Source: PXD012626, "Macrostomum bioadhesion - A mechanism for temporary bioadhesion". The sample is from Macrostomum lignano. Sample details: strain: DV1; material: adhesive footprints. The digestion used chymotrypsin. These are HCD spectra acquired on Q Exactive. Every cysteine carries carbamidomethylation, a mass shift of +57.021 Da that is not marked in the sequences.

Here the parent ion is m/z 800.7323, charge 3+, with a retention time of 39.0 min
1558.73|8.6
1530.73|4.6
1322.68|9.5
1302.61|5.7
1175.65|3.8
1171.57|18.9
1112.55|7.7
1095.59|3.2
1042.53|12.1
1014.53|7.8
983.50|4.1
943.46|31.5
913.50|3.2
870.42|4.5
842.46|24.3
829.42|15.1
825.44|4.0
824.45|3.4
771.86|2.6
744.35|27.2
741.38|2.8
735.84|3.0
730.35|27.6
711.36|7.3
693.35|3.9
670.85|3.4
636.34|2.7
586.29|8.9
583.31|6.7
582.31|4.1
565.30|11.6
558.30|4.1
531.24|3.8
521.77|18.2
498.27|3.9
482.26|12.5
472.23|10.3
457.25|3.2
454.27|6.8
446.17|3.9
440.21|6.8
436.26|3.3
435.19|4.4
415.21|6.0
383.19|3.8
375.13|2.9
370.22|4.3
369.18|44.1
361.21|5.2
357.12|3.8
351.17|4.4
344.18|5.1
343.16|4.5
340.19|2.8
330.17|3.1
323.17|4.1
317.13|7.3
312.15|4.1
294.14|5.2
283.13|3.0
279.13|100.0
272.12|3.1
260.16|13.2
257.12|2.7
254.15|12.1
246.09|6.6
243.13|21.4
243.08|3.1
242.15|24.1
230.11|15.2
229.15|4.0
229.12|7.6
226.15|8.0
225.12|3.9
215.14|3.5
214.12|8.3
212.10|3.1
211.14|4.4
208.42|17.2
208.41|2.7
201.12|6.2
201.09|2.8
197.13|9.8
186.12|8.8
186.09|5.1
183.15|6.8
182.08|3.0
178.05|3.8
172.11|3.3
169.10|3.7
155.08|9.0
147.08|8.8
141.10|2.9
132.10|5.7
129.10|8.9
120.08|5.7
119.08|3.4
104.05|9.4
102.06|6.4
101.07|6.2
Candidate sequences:
1. RNVSTGDVNVEMNAAPGVDLTQL (0.99)
Elemental formula: C99H166N30O37S; Matched intensity: 53%; Backbone bonds with an ion: 14 of 22; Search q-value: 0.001; Protein: Keratin, type I cytoskeletal 10 (KRT10, P13645); Residues: 295-317; Order taken from the database: R1-V3, G6-D7, N13-A14, P16-L20
Peak assignments:
m/z 132.10: y1
m/z 260.16: y2
m/z 361.21: y3
m/z 842.46: y8
m/z 913.50: y9
m/z 370.22: b3
m/z 457.25: b4
m/z 558.30: b5
m/z 730.35: b7
m/z 829.42: b8
m/z 415.21: b8++
m/z 943.46: b9
m/z 472.23: b9++
m/z 1042.53: b10
m/z 521.77: b10++
m/z 1171.57: b11
m/z 586.29: b11++
m/z 1302.61: b12
m/z 744.35: b14++
m/z 1558.73: b15
m/z 242.15: y2-H2O
m/z 243.13: y2-NH3
m/z 344.18: y3-NH3
m/z 824.45: y8-H2O
m/z 825.44: y8-NH3
m/z 735.84: b14-NH3++
m/z 1014.53: a10
m/z 1530.73: a15
m/z 254.15: int(PGV)
m/z 257.12: int(NAA)
m/z 272.12: int(GDV)
m/z 312.15: int(DLT-H2O)
m/z 317.13: int(MNA)
m/z 330.17: int(DLT)
m/z 343.16: int(NVE)
m/z 357.12: int(EMN-H2O)
m/z 369.18: int(PGVD)
m/z 375.13: int(EMN)
m/z 446.17: int(EMNA)
m/z 482.26: int(PGVDL)
m/z 583.31: int(PGVDLT)
m/z 101.07: Imm-Q
m/z 102.06: Imm-E
m/z 104.05: Imm-M